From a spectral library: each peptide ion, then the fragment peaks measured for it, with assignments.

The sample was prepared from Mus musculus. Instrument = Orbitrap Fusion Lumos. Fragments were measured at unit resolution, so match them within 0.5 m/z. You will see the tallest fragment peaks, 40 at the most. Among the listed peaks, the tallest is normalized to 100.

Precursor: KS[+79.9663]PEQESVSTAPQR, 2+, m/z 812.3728
129.10	20	?
167.06	7	?
175.19	11	y1+
198.09	31	b2-H3PO4+
199.00	6	?
250.27	6	?
268.19	8	a2+
272.16	19	?
296.07	34	b2+
355.25	7	?
383.17	14	y3-NH3+
400.21	14	y3+
424.20	9	b4-H3PO4+
552.71	7	?
572.23	7	y5+
656.06	9	y12-H2O++
659.38	26	y6+
664.84	12	y12++
684.28	14	?
696.30	14	?
699.59	9	y13-H3PO4++
713.74	7	?
714.38	46	?
755.36	11	?
758.42	9	y7+
763.76	100	parent-H3PO4++
772.73	13	?
845.45	30	y8+
846.62	8	y8+ M+1
974.60	22	y9+
1058.57	9	?
1085.53	6	y10-NH3+
1102.55	30	y10+
1103.60	13	y10+ M+1
1231.57	10	y11+
1242.51	10	?
1328.70	44	y12+
1329.73	18	y12+ M+1
1397.81	12	y13-H3PO4+
1398.72	9	y13-H3PO4+ M+1
Reliability: confident, 99%

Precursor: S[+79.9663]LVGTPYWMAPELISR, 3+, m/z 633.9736
129.09	23	?
130.08	21	?
136.10	26	immonium Y
155.04	24	?
159.11	50	immonium W
175.07	26	y1+
183.13	21	b2-H3PO4+
187.12	21	?
199.18	21	?
227.10	26	?
233.11	39	?
242.19	19	?
244.10	52	?
245.02	42	?
254.14	32	?
260.16	33	?
261.14	54	?
262.08	28	y2+
282.12	22	b3-H3PO4+
340.09	22	?
357.57	42	?
371.23	26	?
372.21	19	?
373.14	45	?
374.16	63	?
375.11	37	?
380.10	21	b3+
390.30	22	?
447.26	22	?
488.25	47	y4+
561.11	21	?
615.21	24	?
616.28	59	?
617.33	55	y5+
714.42	100	y6+
715.41	53	y6+ M+1
785.41	62	y7+
786.35	20	y7+ M+1
916.50	53	y8+
917.53	24	y8+ M+1
Reliability: fairly confident, 90%
Other candidates: SLVGT[+79.9663]PYWMAPELISR [doubtful, 5%]

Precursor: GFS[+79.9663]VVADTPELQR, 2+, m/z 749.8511
129.10	21	?
136.07	34	?
141.08	20	?
159.06	23	?
169.09	24	?
175.11	56	y1+
199.08	19	?
201.10	25	?
217.14	21	?
226.12	21	?
227.08	22	?
240.14	20	?
251.08	20	?
261.12	18	?
274.10	41	b3-H3PO4+
281.09	25	?
282.06	41	?
286.17	19	y2-NH3+
299.05	35	?
303.14	100	y2+
304.18	25	?
345.17	45	?
358.26	18	?
373.23	37	b4-H3PO4+
395.15	22	?
418.20	19	?
426.32	19	?
588.51	41	?
642.38	37	y5+
701.58	19	?
743.38	73	y6+
744.28	19	y6+ M+1
815.49	33	?
858.47	23	y7+
929.49	69	y8+
930.54	61	?
1028.50	46	y9+
1029.50	23	y9+ M+1
1059.56	44	?
1172.55	20	?
Reliability: confident, 99%

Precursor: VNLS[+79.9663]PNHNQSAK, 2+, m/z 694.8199
129.09	38	y1-H2O+
130.10	23	?
136.10	13	?
147.10	45	y1+
169.00	9	?
197.05	11	b2-NH3+
214.12	19	b2+
218.18	11	y2+
262.16	31	?
274.16	10	?
297.14	9	?
305.10	10	y3+
348.11	13	?
375.18	12	?
383.35	9	?
401.27	11	?
448.24	12	y8++
474.13	11	?
482.98	18	?
488.52	12	?
496.83	35	?
528.81	14	?
539.46	20	y10-H3PO4++
547.10	21	?
579.45	12	?
587.68	12	?
593.29	9	?
596.37	16	y11-H3PO4++
601.65	15	?
628.40	10	?
633.32	10	?
637.10	25	?
645.92	100	parent-H3PO4++
658.29	10	?
684.35	16	y6+
762.36	10	?
798.35	9	y7+
895.43	25	y8+
916.39	15	?
1077.61	12	y10-H3PO4+
Reliability: confident, 99%